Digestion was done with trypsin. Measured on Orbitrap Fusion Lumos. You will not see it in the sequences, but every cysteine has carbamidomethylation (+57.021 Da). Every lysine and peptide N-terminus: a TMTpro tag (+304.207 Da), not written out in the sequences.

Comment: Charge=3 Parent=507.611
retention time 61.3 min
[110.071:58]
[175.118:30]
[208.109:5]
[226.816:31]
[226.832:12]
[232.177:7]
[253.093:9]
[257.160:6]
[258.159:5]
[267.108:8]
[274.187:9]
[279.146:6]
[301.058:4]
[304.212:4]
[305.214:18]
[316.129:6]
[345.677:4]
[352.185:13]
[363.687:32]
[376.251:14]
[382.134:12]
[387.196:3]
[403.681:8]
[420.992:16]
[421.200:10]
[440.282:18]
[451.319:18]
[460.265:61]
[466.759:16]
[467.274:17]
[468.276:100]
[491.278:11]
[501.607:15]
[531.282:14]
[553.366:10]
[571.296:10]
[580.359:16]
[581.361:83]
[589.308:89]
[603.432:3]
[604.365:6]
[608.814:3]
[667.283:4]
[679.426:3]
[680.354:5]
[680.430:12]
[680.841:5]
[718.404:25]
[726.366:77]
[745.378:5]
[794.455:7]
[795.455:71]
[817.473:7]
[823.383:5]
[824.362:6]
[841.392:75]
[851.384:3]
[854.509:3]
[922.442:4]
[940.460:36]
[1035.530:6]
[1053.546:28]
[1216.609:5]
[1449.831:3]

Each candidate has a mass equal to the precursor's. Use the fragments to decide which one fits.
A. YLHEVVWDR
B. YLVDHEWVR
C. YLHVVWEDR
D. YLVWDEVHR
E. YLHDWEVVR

The answer is YLVDHEWVR, option B. Matched b and y fragment ions: 5 for A, 16 for B, 6 for C, 8 for D and 6 for E.

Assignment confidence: 99%
Annotation:
y1 175.118
y2 274.187
y3 460.265
y4 589.308
y5 726.366
y5^2+ 363.687
y6 841.392
y6^2+ 421.200
y7 940.460
y8 1053.546
b1 468.276
b2 581.361
b3 680.430
b4 795.455
b5^2+ 466.759
b6^2+ 531.282
y2-17 257.160
y4-18 571.296
y6-18 823.383
y6-17 824.362
y7-18 922.442
y8-18 1035.530
a1 440.282
a2 553.366
p-18^3+ 501.607
internal DH 253.093
internal HE 267.108
internal EW 316.129
internal DHE 382.134
imm(H) 110.071
intact tag 305.214